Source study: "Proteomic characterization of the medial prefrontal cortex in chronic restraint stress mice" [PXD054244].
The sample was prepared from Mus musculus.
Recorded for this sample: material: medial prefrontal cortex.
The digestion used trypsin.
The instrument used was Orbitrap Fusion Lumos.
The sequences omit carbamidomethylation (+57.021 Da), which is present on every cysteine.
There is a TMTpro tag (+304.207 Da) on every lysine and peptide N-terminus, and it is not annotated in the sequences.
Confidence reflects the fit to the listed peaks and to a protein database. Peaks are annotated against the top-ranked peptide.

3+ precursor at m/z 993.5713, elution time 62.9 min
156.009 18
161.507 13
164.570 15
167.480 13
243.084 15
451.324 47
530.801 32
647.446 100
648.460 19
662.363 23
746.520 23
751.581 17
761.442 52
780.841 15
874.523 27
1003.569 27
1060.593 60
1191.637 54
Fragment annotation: 451.324 = y1 +K | 647.446 = y3 +PV | 746.520 = y4 +V | 761.442 = b4 | 874.523 = b5 +L | 1003.569 = b6 +E | 1060.593 = b7 +G | 1191.637 = b8 +M
First choice: DIEVLEGMPLFAELSGNLVPVK [probable, 90%]
Chemical formula: C124[13C]14H226N26[15N]4O39S
Theoretical neutral mass: 2977.6695 Da
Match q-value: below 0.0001
Taxon: Mus musculus
Stretches of unproven order: D1-V4, P9-L18, P20-V21